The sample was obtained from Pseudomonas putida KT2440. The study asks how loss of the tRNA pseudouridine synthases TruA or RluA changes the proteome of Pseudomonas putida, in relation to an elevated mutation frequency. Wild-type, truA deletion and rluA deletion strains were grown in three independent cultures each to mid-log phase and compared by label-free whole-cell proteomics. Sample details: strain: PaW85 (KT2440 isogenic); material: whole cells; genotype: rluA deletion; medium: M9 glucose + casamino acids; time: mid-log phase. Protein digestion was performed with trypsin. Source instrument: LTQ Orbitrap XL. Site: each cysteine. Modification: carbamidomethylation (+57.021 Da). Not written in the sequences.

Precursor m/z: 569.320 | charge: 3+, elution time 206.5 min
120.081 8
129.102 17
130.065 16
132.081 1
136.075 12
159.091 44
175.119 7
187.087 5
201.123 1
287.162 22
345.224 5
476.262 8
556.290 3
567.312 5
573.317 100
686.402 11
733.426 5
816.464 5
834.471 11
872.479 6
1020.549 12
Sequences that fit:
1. KLASGLYTWLPMGLR (prob. 99%)
Mods: none
Formula: C80H128N20O19S
Calculated monoisotopic mass: 1704.9385 Da
Bond coverage: 7 of 14
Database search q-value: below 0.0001
Protein: Proline--tRNA ligase (proS, Q88NK2)
Position in protein: 34-48
Interpreted peaks: 136.075 imm(Y), 159.091 imm(W), 175.119 y(1), 287.162 y(5)^2, 345.224 y(3), 476.262 y(4), 556.290 y(5)-NH3, 573.317 y(5), 686.402 y(6), 733.426 b(7), 816.464 b(8)-H2O, 834.471 b(8), 872.479 y(7), 1020.549 b(9)